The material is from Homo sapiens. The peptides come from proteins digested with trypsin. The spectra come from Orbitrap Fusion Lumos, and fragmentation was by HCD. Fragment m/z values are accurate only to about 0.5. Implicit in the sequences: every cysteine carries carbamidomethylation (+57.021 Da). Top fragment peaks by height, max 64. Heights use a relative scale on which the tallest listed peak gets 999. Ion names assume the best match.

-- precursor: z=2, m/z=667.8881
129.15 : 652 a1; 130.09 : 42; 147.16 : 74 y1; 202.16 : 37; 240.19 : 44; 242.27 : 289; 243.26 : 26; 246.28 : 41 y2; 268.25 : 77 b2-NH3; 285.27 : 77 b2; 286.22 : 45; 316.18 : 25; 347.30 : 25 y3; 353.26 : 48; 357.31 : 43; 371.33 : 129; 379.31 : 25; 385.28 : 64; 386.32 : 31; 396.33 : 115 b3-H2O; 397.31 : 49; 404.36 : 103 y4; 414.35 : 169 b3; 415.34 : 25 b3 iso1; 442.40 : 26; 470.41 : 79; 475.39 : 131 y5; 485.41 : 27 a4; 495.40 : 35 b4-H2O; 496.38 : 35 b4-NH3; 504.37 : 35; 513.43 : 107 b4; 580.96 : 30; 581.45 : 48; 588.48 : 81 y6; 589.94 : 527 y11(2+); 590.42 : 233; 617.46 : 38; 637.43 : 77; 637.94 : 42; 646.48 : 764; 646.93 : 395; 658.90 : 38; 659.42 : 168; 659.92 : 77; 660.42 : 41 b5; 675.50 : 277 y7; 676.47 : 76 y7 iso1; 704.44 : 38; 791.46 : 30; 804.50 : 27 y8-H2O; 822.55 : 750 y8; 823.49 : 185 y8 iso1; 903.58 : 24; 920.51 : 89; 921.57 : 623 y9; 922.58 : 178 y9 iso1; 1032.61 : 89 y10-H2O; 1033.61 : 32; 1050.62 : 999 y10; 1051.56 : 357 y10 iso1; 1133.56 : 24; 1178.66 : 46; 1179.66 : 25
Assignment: (carb)-LKEVFSIAGTVK [likely]